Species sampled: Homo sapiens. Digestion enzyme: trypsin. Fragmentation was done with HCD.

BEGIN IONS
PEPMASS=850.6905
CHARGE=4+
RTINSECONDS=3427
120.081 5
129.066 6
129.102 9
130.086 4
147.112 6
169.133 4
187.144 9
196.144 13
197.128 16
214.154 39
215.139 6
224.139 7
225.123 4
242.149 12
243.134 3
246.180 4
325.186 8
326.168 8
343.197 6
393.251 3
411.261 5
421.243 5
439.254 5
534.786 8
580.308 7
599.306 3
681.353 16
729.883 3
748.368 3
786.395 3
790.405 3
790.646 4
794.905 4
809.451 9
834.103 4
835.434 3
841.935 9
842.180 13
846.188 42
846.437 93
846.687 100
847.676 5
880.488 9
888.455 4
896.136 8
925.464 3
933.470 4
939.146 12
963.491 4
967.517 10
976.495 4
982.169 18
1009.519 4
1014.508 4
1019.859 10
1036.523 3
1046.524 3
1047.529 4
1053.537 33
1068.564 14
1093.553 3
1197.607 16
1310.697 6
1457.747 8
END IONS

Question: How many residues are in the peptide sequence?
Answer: 30 residues.

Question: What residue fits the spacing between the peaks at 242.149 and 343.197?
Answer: Spacing 101.048 -> threonine (T), residue mass 101.048.

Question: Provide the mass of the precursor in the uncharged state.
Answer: The calculation (m/z − 1.00728) × 4 returns 3398.733 Da.

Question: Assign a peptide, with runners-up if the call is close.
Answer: QITIEEGEQRAKELSVMFIETSAKTGYNVK
Probability: 99%

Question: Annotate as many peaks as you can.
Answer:
- imm F, 120.081
- y_1-H2O, 129.102
- y_1-NH3, 130.086
- y_1, 147.112
- internal IT-CO, 187.144
- internal IT-H2O, 197.128
- a_2, 214.154
- internal IT, 215.139
- b_2-H2O, 224.139
- b_2-NH3, 225.123
- b_2, 242.149
- internal IE, 243.134
- y_2, 246.180
- b_3-H2O, 325.186
- b_3-NH3, 326.168
- b_3, 343.197
- b_4-NH3, 439.254
- y_10²⁺, 534.786
- y_5, 580.308
- y_11²⁺, 599.306
- y_6, 681.353
- b_13-NH3²⁺, 748.368
- y_14-NH3²⁺, 786.395
- y_28⁴⁺, 790.405
- y_14²⁺, 794.905
- y_7, 809.451
- y_22³⁺, 834.103
- y_15-H2O²⁺, 835.434
- precursor-H2O⁴⁺, 846.188
- precursor-NH3⁴⁺, 846.437
- precursor-NH3⁴⁺ iso1, 846.687
- y_8, 880.488
- y_24³⁺, 896.136
- y_25³⁺, 939.146
- b_17-NH3²⁺, 963.491
- y_9, 967.517
- y_26³⁺, 982.169
- y_27³⁺, 1019.859
- b_18-H2O²⁺, 1036.523
- y_28³⁺, 1053.537
- y_10, 1068.564
- b_19-NH3²⁺, 1093.553
- y_11, 1197.607
- y_12, 1310.697
- y_13, 1457.747